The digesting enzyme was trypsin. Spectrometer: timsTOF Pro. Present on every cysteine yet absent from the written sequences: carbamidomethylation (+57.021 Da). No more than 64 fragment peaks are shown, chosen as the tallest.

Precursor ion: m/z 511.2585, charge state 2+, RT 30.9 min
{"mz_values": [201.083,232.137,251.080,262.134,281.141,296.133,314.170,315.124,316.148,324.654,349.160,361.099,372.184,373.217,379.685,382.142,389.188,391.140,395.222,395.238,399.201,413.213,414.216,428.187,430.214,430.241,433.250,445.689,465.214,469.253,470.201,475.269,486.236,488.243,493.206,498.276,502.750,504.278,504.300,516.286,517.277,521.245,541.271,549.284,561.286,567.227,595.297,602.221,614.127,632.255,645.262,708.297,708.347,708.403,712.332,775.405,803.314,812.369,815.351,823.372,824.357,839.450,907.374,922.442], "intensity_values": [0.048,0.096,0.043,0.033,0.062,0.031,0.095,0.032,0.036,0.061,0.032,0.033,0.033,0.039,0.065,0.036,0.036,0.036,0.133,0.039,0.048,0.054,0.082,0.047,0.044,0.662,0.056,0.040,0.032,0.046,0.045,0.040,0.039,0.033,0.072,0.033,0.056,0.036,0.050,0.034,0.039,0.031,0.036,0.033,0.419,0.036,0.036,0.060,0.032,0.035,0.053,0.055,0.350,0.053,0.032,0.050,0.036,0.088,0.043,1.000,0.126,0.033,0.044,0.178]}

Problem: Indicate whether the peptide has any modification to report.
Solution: Modifications to report: none.

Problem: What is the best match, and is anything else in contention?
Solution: VVDFMPTGR (99%)

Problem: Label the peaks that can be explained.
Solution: 232.137 y_2, 281.141 y_5++, 314.170 b_3, 413.213 y_4-NH3, 430.241 y_4, 493.206 internal VDFM, 502.750 prec-NH3++, 561.286 y_5, 708.347 y_6, 823.372 y_7, 922.442 y_8